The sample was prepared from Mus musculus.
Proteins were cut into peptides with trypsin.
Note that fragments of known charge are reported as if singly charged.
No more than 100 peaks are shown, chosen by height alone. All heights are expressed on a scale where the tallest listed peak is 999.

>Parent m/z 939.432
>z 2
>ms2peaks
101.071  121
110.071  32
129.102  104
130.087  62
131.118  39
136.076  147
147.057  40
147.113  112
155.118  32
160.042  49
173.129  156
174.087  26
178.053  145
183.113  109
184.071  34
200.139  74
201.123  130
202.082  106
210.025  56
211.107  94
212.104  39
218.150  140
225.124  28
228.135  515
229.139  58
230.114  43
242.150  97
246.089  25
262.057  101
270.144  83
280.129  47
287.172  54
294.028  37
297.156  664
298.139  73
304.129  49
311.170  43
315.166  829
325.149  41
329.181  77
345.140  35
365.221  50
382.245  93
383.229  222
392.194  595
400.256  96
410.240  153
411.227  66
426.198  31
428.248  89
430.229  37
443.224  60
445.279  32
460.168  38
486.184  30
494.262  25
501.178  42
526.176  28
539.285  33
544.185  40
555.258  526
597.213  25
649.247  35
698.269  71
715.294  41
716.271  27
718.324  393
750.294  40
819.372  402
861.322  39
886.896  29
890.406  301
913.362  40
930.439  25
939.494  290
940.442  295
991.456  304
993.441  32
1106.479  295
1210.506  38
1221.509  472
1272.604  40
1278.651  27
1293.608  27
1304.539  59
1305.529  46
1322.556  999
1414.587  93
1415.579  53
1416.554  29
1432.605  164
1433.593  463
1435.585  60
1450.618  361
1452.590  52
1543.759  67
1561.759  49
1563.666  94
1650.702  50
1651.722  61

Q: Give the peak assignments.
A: 147.11 is y(1); 218.15 is y(2); 392.19 is y(3); 555.26 is y(4); 718.32 is y(5); 819.37 is y(6); 890.41 is y(7); 991.46 is y(8); 1106.48 is y(9); 1221.51 is y(10); 1322.56 is y(11); 1450.62 is y(12); 228.14 is b(2); 315.17 is b(3); 428.25 is b(4); 129.10 is y(1)-H2O; 130.09 is y(1)-NH3; 201.12 is y(2)-NH3; 1304.54 is y(11)-H2O; 1432.61 is y(12)-H2O; 1433.59 is y(12)-NH3; 211.11 is b(2)-NH3; 297.16 is b(3)-H2O; 298.14 is b(3)-NH3; 410.24 is b(4)-H2O; 411.23 is b(4)-NH3; 539.29 is b(5)-NH3; 200.14 is a(2); 287.17 is a(3); 400.26 is a(4); 930.44 is prec-H2O²⁺; 174.09 is int(NS-CO); 184.07 is int(NS-H2O); 202.08 is int(NS); 212.10 is int(QT-H2O); 230.11 is int(QT); 242.15 is int(LQ); 246.09 is int(C[Propionamide]A); 311.17 is int(SLQ-H2O); 329.18 is int(SLQ); 345.14 is int(QTD); 430.23 is int(SLQT); 443.22 is int(NSLQ); 460.17 is int(QTDD); 501.18 is int(YYC[Propionamide]); 101.07 is imm. Q; 136.08 is imm. Y; 229.14 is b(2) 13C

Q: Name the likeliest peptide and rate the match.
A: LNSLQTDDTATYYC[Propionamide]AK
Match confidence: 0.90

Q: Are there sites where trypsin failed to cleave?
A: Zero.

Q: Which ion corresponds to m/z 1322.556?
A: The annotation at m/z 1322.556 is y(11), which stands for the last 11 residues (TDDTATYYCAK), charge 1+.

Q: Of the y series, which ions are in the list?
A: y1, y2, y3, y4, y5, y6, y7, y8, y9, y10, y11 and y12.